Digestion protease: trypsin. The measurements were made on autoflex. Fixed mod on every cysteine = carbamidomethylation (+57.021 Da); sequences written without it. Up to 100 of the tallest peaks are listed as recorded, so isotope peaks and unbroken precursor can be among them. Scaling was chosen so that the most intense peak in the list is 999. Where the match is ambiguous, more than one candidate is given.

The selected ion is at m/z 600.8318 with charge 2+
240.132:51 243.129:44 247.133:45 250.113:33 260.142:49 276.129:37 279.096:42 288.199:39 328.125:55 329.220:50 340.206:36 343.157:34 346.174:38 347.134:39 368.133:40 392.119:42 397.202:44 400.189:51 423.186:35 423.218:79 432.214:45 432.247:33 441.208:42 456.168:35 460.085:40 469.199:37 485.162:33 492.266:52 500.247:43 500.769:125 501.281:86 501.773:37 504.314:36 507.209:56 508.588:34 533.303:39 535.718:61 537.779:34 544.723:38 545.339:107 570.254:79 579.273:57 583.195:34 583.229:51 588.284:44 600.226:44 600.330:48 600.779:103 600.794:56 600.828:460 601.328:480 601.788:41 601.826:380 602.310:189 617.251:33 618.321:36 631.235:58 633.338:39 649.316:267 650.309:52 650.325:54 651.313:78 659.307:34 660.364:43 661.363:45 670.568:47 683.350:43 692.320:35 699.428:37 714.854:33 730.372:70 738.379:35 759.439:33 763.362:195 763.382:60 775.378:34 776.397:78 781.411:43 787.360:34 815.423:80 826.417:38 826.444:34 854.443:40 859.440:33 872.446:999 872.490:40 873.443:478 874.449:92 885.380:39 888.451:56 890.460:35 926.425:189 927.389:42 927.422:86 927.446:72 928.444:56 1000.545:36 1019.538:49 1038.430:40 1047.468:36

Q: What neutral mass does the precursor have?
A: Using (m/z − 1.00728) × 2, the mass is 1199.649 Da.

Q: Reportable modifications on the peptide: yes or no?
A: None.

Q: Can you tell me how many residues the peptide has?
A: The peptide has 11 residues.

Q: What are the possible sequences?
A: {"SLKPDDLGSLR": 0.99}

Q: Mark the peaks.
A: 288.20 -> y2, 329.22 -> b3, 492.27 -> y9-NH3^2+, 500.77 -> y9^2+, 545.34 -> y5, 600.83 -> p^2+, 601.33 -> p^2+ 13C, 601.83 -> p^2+ 13C2, 660.36 -> y6, 775.38 -> y7, 826.44 -> b8, 854.44 -> y8-H2O, 872.45 -> y8, 873.44 -> y8 13C, 874.45 -> y8 13C2, 1000.55 -> y9

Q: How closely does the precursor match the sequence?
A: m/z (calc) = 600.8328; error = -1.6 ppm.

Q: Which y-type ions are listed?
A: y2, y5, y6, y7, y8 and y9.